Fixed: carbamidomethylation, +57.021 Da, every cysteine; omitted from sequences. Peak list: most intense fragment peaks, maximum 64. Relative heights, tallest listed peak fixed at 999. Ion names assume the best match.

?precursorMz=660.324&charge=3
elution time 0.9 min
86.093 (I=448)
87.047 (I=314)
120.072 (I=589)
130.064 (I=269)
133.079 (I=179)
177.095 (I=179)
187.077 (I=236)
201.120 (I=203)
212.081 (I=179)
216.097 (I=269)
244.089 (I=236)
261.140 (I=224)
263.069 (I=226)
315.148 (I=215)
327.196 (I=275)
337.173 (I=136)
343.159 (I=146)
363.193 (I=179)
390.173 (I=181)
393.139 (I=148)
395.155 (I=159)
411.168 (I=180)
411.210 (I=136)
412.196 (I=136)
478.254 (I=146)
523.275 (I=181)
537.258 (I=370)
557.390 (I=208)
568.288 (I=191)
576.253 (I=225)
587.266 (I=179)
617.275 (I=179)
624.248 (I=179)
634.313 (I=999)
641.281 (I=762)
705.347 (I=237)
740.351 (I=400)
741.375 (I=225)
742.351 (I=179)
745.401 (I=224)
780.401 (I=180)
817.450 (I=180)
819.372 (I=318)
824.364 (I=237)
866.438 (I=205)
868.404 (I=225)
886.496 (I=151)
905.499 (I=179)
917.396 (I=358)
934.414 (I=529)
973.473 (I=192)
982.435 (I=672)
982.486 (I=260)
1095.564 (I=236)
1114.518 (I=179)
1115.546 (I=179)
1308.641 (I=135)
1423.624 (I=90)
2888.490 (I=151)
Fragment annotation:
y3 363.193
y5 641.281
y6 740.351
y7 868.404
y9 982.435
y13 1308.641
y5-17 624.248
b9-18 866.438
L/I immonium 86.093
ID: GWTVNLGGVLGGQVYDSTR
Conf.: 90%
Modifications: none
Elemental formula: C87H135N25O28
Bonds covered: 6 of 18
Order not shown by the fragments: G1-L6, G7-L10, Y15-D16, S17-R19
Further peaks fit a co-eluting peptide: AQNDDKLTIDFEGFIDNAPFEGGK (4+), giving y5 537.258, y6 634.313, y7 705.347, y9 934.414, b10 1114.518

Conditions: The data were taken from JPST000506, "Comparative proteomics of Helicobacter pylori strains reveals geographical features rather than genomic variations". Sample details: organism: Helicobacter pylori. Proteins were digested with trypsin.